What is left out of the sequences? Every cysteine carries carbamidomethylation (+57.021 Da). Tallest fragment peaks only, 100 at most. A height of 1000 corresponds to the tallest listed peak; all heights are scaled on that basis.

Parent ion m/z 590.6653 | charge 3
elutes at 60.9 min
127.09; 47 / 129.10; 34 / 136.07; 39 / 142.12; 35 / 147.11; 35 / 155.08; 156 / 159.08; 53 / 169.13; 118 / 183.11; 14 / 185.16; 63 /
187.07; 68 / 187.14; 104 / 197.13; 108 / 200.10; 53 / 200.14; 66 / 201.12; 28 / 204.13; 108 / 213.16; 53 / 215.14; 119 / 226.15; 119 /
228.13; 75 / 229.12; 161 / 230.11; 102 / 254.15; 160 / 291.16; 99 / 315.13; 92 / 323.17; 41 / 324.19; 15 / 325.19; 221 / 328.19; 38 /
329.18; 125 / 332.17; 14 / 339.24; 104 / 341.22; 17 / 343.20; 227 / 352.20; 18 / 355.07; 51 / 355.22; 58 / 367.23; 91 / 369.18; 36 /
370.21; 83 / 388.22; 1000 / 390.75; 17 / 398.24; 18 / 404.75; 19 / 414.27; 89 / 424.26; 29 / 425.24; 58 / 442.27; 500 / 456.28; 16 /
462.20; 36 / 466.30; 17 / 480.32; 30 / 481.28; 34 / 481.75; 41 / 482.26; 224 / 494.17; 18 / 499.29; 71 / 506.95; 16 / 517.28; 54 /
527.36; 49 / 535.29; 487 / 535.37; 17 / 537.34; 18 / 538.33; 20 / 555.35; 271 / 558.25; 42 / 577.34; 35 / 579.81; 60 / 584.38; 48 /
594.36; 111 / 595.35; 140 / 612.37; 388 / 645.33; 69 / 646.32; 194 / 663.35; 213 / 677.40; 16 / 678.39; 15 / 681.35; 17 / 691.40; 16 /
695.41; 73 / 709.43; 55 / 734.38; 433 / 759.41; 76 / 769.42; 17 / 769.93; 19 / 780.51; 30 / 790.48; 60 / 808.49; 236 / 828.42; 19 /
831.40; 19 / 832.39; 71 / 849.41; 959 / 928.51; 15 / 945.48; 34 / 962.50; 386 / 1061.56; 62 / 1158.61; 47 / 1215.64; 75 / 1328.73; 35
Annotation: 147.11 is y1, 204.13 is y2, 291.16 is y3, 388.22 is y4, 535.29 is y5, 663.35 is y6, 332.17 is y6^2, 734.38 is y7, 849.41 is y8, 962.50 is y9, 481.75 is y9^2, 1061.56 is y10, 1158.61 is y11, 579.81 is y11^2, 1215.64 is y12, 1328.73 is y13, 215.14 is b2, 343.20 is b3, 442.27 is b4, 555.35 is b5, 612.37 is b6, 709.43 is b7, 808.49 is b8, 129.10 is y1-H2O, 370.21 is y4-H2O, 517.28 is y5-H2O, 645.33 is y6-H2O, 646.32 is y6-NH3, 323.17 is y6-H2O^2, 831.40 is y8-H2O, 832.39 is y8-NH3, 769.42 is y15-H2O^2, 197.13 is b2-H2O, 325.19 is b3-H2O, 424.26 is b4-H2O, 425.24 is b4-NH3, 537.34 is b5-H2O, 538.33 is b5-NH3, 594.36 is b6-H2O, 595.35 is b6-NH3, 790.48 is b8-H2O, 187.14 is a2, 414.27 is a4, 527.36 is a5, 584.38 is a6, 127.09 is int GP-CO, 155.08 is int GP, 159.08 is int DA-CO, 185.16 is int VI-CO, 187.07 is int DA, 200.10 is int AQ, 200.14 is int QV-CO, 201.12 is int ID-CO, 213.16 is int VI, 228.13 is int QV, 229.12 is int ID, 230.11 is int TQ, 254.15 is int GPV, 315.13 is int DAQ, 328.19 is int VID, 329.18 is int TQV, 341.22 is int QVI, 367.23 is int VIGP, 398.24 is int QVIG, 462.20 is int DAQF, 769.93 is y15-H2O^2 iso1
Proposed peptides: {"ITQVIGPVIDAQFPSGK": "near certain"}
Modifications: none; Molecular formula: C81H132N20O24; Mass error: +1.0 ppm; Intensity explained: 86%; Bond coverage: 15 of 16; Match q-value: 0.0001; Source protein: ATP synthase subunit beta (atpD, P26527); Position in protein: 13-29; Taxon: Synechocystis sp.; Residues whose order the peaks leave open: I1-T2

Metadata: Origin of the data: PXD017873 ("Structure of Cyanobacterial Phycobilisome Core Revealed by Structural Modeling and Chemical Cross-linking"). The sample comes from Synechocystis sp. PCC 6803 substr. GT-S. The study aims to model the structure of the cyanobacterial phycobilisome core and its coupling to the photosystems. Isolated phycobilisome core preparations were cross-linked with an isotope-coded cross-linker, and the cross-links were identified by mass spectrometry. The cross-link restraints were combined with homology modeling. Experimental condition: treatment: BS3 chemical cross-linking. The protease used was trypsin. The instrument was Q Exactive HF.